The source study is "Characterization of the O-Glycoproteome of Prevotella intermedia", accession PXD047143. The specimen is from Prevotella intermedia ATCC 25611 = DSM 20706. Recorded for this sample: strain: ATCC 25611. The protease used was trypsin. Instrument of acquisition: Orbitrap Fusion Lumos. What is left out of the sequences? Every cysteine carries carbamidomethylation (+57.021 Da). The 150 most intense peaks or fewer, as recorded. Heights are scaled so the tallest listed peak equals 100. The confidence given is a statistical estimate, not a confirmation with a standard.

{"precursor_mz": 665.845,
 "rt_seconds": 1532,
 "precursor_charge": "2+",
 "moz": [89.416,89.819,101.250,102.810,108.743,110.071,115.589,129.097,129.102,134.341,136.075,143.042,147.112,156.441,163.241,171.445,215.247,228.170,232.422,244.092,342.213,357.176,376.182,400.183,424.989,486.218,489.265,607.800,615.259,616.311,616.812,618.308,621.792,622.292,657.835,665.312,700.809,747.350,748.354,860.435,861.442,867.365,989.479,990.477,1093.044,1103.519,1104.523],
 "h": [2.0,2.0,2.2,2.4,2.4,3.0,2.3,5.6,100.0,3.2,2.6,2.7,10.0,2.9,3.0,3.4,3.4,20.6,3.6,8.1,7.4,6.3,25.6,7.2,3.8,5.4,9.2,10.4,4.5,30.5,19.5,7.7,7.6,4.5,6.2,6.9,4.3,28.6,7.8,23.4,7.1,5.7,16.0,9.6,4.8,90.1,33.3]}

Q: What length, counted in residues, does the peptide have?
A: Its length is 12 residues.

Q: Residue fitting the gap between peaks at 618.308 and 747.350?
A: Gap of 129.042 observed, consistent with residue mass 129.043 for glutamate (E).

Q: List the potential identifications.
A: VKNEIEEIGGDK - confident, 99%

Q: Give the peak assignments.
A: 147.11 y1, 376.18 y4, 489.27 y5, 618.31 y6, 747.35 y7, 860.44 y8, 989.48 y9, 1103.52 y10, 616.31 y11^2, 228.17 b2, 342.21 b3, 129.10 y1-H2O, 607.80 y11-NH3^2, 244.09 NE internal, 357.18 NEI internal, 486.22 NEIE internal, 616.81 y11^2 isotope, 748.35 y7 isotope, 861.44 y8 isotope, 990.48 y9 isotope, 1104.52 y10 isotope

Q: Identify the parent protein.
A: ABC transporter permease (CLI71_01975, A0A0H5AZ22), residues 244 to 255 (shared; other genes: 5).

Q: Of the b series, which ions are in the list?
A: b2 and b3.